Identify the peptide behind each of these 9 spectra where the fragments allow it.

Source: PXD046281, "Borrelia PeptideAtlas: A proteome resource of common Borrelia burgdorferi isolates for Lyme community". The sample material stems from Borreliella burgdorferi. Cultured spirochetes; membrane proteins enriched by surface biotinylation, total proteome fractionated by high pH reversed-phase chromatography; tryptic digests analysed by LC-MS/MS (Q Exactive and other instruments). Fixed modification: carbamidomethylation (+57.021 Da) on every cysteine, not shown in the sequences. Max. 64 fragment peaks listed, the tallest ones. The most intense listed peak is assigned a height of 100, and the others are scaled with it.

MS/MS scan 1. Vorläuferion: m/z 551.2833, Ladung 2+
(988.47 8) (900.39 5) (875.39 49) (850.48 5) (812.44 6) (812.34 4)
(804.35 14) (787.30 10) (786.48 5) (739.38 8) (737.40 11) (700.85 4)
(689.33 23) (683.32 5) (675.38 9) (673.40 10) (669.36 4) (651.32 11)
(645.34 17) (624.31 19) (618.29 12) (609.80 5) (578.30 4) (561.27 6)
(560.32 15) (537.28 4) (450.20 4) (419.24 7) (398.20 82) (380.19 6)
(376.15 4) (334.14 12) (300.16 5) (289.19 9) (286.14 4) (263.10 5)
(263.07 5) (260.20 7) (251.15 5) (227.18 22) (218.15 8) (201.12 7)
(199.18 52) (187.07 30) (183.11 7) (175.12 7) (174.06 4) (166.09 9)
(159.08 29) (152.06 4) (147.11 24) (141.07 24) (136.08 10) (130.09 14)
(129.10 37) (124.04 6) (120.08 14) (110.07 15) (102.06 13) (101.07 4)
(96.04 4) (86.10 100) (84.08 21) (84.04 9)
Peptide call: ILALT[Phospho]FTN[Deamidated]K, likely, 75%; ILALTFT[Phospho]N[Deamidated]K, unlikely, 25%
Positional isomers that this scan does not fully resolve.
Peak labels, assuming the first: 84.08 (imm. K-NH3), 86.10 (imm. L/I), 120.08 (imm. F), 129.10 (y1-H2O+), 130.09 (y1-NH3+), 147.11 (y1+), 199.18 (a2+), 227.18 (b2+), 739.38 (b6+), 804.35 (y6+), 875.39 (y7+), 988.47 (y8+)

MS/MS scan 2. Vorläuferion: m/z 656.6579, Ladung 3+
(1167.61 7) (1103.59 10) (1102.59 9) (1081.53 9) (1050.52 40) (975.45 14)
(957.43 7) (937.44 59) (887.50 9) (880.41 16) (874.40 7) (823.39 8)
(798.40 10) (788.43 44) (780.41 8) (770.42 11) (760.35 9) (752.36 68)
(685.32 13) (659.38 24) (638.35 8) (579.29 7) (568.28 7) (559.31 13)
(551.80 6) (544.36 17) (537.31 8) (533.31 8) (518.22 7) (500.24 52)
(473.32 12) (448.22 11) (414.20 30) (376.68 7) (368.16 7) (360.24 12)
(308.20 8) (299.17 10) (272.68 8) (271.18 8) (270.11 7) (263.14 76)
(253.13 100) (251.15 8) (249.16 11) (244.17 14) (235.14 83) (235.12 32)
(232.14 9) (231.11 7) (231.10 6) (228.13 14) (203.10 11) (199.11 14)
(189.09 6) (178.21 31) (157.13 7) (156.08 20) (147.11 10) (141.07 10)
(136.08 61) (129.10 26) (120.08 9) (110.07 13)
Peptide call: unidentified

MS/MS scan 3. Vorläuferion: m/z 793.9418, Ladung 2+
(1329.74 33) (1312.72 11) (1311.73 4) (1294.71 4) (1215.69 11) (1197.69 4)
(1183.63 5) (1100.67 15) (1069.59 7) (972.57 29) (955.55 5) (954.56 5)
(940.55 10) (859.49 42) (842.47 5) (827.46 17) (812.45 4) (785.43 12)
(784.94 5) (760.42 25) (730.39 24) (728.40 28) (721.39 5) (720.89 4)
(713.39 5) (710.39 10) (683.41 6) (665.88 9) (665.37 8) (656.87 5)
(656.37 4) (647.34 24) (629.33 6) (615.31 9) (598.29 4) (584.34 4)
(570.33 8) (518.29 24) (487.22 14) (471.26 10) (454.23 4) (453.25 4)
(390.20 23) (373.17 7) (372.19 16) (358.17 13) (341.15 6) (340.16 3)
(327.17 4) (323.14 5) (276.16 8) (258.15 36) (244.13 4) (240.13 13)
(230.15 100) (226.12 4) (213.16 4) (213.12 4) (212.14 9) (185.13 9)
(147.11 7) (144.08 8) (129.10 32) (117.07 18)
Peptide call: IELMQLN[Deamidated]LIKNEK, confident, 99%
Peak labels: 129.10 (y1-H2O+), 147.11 (y1+), 258.15 (y2-H2O+), 276.16 (y2+), 372.19 (y3-H2O+), 373.17 (y3-NH3+), 390.20 (y3+), 518.29 (y4+), 598.29 (b5-NH3+), 615.31 (b5+), 656.37 (b11++), 656.87 (b11++ isotope), 710.39 (b6-H2O+), 720.89 (b12++), 721.39 (b12++ isotope), 728.40 (b6+), 784.94 (p-H2O++), 785.43 (p-NH3++), 842.47 (y7-NH3+), 859.49 (y7+), 954.56 (y8-H2O+), 955.55 (y8-NH3+), 972.57 (y8+), 1069.59 (b9+), 1197.69 (b10+), 1294.71 (b11-NH3+), 1311.73 (b11+)

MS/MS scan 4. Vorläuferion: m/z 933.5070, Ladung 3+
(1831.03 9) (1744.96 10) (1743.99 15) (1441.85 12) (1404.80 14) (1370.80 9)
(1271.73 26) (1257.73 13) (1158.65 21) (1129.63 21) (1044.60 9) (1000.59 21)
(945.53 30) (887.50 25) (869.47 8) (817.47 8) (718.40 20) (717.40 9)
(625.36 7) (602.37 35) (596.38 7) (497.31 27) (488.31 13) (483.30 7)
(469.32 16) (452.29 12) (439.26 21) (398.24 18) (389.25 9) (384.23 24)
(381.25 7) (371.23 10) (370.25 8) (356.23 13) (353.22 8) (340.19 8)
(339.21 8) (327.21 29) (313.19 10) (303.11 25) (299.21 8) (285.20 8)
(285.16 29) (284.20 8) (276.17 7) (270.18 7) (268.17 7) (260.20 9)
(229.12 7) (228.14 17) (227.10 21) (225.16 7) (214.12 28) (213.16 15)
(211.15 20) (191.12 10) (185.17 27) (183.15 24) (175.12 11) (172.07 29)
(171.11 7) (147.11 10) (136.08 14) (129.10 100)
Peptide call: unknown

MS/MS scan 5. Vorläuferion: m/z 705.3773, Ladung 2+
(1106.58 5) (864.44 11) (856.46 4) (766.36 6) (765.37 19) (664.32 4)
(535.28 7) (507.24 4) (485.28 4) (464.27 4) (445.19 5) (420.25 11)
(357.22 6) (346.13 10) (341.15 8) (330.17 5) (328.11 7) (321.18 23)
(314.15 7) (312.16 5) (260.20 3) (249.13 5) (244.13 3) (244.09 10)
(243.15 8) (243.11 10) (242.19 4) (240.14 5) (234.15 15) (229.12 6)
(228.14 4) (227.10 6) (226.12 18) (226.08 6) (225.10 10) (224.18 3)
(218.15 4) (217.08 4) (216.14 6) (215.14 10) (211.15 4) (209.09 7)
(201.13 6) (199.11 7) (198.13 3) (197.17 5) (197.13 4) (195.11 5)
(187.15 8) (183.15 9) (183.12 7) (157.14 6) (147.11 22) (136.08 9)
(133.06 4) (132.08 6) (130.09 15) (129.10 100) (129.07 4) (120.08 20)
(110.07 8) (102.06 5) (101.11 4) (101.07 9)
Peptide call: IDTN[Deamidated]LFTALVSKS, probable, 95%
Peak labels: 101.11 (imm. K), 120.08 (imm. F), 201.13 (a2+), 216.14 (y2-H2O+), 229.12 (b2+), 234.15 (y2+), 312.16 (b3-H2O+), 321.18 (y3+), 330.17 (b3+), 420.25 (y4+), 445.19 (b4+)

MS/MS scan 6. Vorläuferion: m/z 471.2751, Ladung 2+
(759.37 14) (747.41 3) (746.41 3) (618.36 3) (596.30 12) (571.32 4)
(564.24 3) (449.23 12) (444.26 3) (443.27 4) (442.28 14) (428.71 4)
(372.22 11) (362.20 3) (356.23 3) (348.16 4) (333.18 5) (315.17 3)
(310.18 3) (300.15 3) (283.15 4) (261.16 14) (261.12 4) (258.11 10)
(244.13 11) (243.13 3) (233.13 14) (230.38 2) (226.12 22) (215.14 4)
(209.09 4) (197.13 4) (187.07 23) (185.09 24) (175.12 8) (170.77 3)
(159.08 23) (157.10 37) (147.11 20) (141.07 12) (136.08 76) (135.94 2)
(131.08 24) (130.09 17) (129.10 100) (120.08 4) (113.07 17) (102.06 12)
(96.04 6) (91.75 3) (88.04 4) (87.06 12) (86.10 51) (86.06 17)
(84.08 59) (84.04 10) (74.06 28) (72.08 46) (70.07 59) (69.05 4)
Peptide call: no reliable match

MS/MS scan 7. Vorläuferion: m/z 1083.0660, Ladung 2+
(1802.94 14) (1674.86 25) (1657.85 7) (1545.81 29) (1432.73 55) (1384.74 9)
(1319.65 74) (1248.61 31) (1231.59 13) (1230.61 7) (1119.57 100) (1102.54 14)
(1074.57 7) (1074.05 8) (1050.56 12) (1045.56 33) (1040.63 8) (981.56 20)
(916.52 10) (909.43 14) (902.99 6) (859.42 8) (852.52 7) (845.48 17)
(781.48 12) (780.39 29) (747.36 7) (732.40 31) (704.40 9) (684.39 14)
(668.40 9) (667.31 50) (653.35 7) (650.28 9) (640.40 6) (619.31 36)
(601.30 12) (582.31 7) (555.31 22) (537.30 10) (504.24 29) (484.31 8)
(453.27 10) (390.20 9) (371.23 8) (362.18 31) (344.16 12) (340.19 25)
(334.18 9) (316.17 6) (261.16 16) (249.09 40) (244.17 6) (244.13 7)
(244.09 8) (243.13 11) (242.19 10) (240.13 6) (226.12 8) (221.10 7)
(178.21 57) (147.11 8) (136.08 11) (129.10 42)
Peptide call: M[Oxidation]TIKEIIAEPLEIYNENK via the M+1 peak, confident, 99%
Peak labels: 129.10 (y1-H2O+), 136.08 (imm. Y), 147.11 (y1+), 221.10 (a2+), 242.19 (internal-IK), 243.13 (internal-EI), 244.09 (internal-NE), 244.13 (y2-NH3+), 249.09 (b2+), 261.16 (y2+), 334.18 (a3+), 340.19 (internal-EPL), 344.16 (b3-H2O+), 362.18 (b3+), 371.23 (internal-IKE), 390.20 (y3+), 453.27 (internal-PLEI), 484.31 (internal-IKEI), 504.24 (y4+), 555.31 (b5-CH4SO+), 601.30 (b5-H2O+), 619.31 (b5+), 650.28 (y5-NH3+), 667.31 (y5+), 668.40 (b6-CH4SO+), 704.40 (a6+), 732.40 (b6+), 780.39 (y6+), 781.48 (b7-CH4SO+), 845.48 (b7+), 852.52 (b8-CH4SO+), 909.43 (y7+), 916.52 (b8+), 981.56 (b9-CH4SO+), 1045.56 (b9+), 1050.56 (p-CH4SO++), 1074.05 (p-NH3++), 1102.54 (y9-NH3+), 1119.57 (y9+), 1230.61 (y10-H2O+), 1231.59 (y10-NH3+), 1248.61 (y10+), 1319.65 (y11+), 1384.74 (b12+), 1432.73 (y12+), 1545.81 (y13+), 1674.86 (y14+), 1802.94 (y15+)

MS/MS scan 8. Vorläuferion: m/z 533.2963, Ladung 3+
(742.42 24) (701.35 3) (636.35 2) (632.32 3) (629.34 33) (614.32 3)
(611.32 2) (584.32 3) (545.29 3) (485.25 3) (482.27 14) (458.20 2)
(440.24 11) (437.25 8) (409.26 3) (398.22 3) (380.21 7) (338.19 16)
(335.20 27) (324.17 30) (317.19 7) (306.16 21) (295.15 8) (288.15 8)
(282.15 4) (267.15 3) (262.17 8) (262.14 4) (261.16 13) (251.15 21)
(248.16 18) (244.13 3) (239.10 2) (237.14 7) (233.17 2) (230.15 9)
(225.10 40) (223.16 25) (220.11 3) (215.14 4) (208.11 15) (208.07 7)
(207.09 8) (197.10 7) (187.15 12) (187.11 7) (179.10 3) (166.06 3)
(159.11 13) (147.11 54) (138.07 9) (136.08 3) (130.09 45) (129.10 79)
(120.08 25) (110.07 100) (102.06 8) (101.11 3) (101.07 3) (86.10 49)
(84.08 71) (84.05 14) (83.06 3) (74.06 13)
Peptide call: unassigned

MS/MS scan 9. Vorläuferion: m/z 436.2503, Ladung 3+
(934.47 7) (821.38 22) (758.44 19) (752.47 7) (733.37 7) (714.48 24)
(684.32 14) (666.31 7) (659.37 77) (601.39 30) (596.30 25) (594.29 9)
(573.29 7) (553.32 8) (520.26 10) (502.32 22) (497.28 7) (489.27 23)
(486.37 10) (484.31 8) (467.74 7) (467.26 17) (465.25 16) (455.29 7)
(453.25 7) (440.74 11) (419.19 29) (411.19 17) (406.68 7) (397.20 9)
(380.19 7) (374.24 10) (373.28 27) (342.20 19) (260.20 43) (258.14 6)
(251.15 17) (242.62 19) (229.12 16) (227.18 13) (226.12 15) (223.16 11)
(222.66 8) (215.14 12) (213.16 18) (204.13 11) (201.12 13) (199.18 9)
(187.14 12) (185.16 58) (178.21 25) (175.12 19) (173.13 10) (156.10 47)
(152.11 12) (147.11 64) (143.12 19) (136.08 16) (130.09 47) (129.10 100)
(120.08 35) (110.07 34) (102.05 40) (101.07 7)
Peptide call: [Acetyl]-IINGLT[Phospho]SIILK, likely, 80%; [Acetyl]-IINGLTS[Phospho]IILK, unlikely, 20%
Positional isomers that this scan does not fully resolve.
Peak labels, assuming the first: 129.10 (y1-H2O+), 130.09 (y1-NH3+), 147.11 (y1+), 156.10 (b1+), 187.14 (y3++), 260.20 (y2+), 373.28 (y3+), 486.37 (y4+), 821.38 (b7+), 934.47 (b8+)